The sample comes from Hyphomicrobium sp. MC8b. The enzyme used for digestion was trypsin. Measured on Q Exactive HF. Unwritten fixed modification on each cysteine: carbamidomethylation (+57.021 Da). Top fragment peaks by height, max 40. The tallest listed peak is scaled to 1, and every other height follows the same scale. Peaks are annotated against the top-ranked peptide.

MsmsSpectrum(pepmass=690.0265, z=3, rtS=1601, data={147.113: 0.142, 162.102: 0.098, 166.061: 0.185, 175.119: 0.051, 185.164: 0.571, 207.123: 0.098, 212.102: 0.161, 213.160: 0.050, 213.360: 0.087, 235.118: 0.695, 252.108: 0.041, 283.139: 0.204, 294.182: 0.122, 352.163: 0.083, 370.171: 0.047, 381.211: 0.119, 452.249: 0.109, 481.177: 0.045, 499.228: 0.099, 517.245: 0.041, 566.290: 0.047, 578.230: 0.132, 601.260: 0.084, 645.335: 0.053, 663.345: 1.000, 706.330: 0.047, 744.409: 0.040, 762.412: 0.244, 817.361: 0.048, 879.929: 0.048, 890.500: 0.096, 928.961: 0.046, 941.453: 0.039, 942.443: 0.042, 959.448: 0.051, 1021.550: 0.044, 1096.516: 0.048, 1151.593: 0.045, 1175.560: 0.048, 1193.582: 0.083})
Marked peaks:
y1 +K: 147.113
y2 +F: 294.182
y3 +S: 381.211
y4 +A: 452.249
y5 +N: 566.290
y6 +P: 663.345
y7 +V: 762.412
y8 +K: 890.500
y9 +M: 1021.550
y15 2+: 879.929
b2 +VI: 213.160
y6-H2O: 645.335
y7-H2O: 744.409
a2: 185.164
int PH-CO: 207.123
int PN: 212.102
int PH: 235.118
int HN: 252.108
int PNA: 283.139
int PNAS: 370.171
int HNND: 481.177
int PHNND: 578.230
int PHNNDK: 706.330
Possible sequences:
1. VIPHNNDKEMKVPNASFK - very strong
PTMs: none
Precursor error: +0.3 ppm
Matched intensity: 78%
Bonds covered: 11 of 17
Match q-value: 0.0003